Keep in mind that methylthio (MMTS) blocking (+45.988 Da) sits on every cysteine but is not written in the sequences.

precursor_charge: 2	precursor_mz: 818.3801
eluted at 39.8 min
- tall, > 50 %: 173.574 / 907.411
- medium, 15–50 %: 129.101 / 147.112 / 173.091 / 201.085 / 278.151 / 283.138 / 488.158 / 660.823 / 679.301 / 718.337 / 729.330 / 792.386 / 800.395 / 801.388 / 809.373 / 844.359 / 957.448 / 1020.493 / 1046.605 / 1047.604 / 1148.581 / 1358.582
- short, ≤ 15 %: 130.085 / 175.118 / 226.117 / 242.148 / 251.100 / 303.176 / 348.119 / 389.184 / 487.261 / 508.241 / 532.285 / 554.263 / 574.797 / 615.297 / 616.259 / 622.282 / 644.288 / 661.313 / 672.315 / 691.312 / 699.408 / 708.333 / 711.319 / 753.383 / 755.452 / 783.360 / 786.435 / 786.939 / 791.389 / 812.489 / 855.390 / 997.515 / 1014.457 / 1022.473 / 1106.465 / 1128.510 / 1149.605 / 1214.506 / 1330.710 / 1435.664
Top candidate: AEDGDKLDIGNTEMK - 99%
PTMs: none
Intensity explained: 54%
Protein: B-cell receptor-associated protein 31 (Bcap31, Q61335)
Cleavage: one end was not made by the enzyme
Peak assignments: 129.101 y1-H2O, 130.085 y1-NH3, 147.112 y1, 173.091 a2, 201.085 b2, 278.151 y2, 389.184 y3-H2O, 488.158 b5, 508.241 y4, 574.797 y10^2, 616.259 b6, 622.282 y5, 660.823 y12^2, 679.301 y6, 711.319 b7-H2O, 718.337 y13^2, 729.330 b7, 792.386 y7, 809.373 parent-H2O^2, 844.359 b8, 907.411 y8, 957.448 b9, 1014.457 b10, 1020.493 y9, 1128.510 b11, 1148.581 y10, 1358.582 b13, 1435.664 y13

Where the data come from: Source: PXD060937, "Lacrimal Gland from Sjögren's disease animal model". Sample organism: Mus musculus. The sample: material: lacrimal gland; strain: BALB/c; health: healthy control; time: 38 weeks of age; extract: urea lysate, S-Trap tryptic digest. Digestion was done with trypsin. The fragmentation method was HCD, and the measurements were made on Orbitrap Fusion ETD.